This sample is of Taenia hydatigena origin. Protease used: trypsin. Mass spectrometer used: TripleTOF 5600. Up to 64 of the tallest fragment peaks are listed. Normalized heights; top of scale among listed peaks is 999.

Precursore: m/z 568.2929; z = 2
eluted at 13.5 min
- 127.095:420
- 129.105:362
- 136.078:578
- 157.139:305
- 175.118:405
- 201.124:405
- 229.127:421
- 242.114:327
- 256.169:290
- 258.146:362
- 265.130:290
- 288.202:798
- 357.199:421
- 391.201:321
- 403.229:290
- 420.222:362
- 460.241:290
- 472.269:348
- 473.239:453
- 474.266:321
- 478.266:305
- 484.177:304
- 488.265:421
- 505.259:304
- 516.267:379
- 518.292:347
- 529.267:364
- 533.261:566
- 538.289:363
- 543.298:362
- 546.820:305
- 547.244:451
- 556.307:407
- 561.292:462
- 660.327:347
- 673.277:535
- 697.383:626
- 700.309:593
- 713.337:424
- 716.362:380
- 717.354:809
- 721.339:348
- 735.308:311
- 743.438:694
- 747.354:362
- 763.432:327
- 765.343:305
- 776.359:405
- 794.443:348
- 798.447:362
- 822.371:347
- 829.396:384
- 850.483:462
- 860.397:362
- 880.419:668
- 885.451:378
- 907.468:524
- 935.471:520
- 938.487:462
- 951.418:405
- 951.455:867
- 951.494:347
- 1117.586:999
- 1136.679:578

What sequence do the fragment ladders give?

Neutral mass 1134.571 Da (precursor m/z 568.2929, 2+).

Beginning at water plus a proton (19.018), read the y ions from the C-terminus:
y1 175.118: +156.100 = R
y2 288.202: +113.084 = L/I
y3 403.229: +115.027 = D
y4 474.266: +71.037 = A
y6 717.354: +243.088 = a gap that could be D + Q, or E + N, or G + W
y7 880.419: +163.065 = Y
y8 951.455: +71.036 = A
Subtract the last y ion from the whole peptide (MH+): 184.12 = a gap that could be A + L/I

The b-ion series, read from the N-terminus, with a start of 1.007 (one proton):
b? 256.169: +255.162 = a gap that could be R + V
b? 533.261: +277.092 = a gap that could be N + Y

The complement of y 717.354 lies 114.03 from b 533.261: N
The complement of y 474.266 lies 129.06 from b 533.261: E

Result: <gap 184.12>AYNEADLR, incomplete where a mass is shown. Any L could be I.

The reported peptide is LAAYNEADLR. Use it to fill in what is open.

184.12: LA, 184.121 by calculation
The whole peptide comes to 1134.567 Da, against 1134.571 measured.

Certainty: highly likely, 90%
Assigned peaks: {"136.078": "Imm-Y", "175.118": "y1", "256.169": "b3", "288.202": "y2", "403.229": "y3", "474.266": "y4", "533.261": "b5", "717.354": "y6", "880.419": "y7", "951.455": "y8"}